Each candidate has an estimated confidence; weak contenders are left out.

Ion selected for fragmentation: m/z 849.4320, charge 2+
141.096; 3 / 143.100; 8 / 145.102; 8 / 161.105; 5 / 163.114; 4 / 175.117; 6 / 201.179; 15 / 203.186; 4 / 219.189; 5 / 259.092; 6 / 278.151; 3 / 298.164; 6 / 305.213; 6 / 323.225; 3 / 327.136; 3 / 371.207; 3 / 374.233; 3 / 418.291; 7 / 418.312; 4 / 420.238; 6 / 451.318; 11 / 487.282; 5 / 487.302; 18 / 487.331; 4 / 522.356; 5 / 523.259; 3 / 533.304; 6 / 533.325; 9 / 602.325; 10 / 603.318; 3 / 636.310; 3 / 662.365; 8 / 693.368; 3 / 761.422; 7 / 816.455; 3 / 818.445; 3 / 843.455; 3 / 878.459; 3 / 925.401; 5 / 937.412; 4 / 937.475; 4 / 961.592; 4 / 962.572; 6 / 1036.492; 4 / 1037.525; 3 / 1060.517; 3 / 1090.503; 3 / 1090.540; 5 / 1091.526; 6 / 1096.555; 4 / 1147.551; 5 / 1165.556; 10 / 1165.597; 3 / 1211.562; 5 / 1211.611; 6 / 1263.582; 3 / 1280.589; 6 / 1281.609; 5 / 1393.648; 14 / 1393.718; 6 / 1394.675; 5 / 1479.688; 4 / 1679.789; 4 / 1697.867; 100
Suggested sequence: [iTRAQ8plex]-LDEVGYDDVGGVR
Confidence: near certain
Mods: an iTRAQ 8-plex tag on the N-terminus; Theoretical neutral mass: 1696.8575 Da; Precursor error: -4.7 ppm; Intensity explained: 48%; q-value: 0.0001; Measured neutral mass: 1696.849 Da; Residues the ladder does not order: Y6-D7, V9-V12
Assigned peaks: y_1+ = 175.117, tag ion = 305.213, y_4-NH3+ = 371.207, b_1+ = 418.291, y_5+ = 487.302, b_2+ = 533.325, y_6+ = 602.325, b_3+ = 662.365, b_4+ = 761.422, b_5+ = 818.445, y_10+ = 1036.492, b_7+ = 1096.555, y_11-H2O+ = 1147.551, y_11+ = 1165.556, b_8+ = 1211.562, y_12+ = 1280.589, parent+ = 1697.867

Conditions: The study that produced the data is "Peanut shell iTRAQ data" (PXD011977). The sample was prepared from Arachis hypogaea. Experimental condition: run type: fraction series; material: shell; extract: high-pH reversed-phase peptide fraction; itraq channels: mixed treatment conditions. Proteins were digested with trypsin. Note that the instrument was TripleTOF 5600.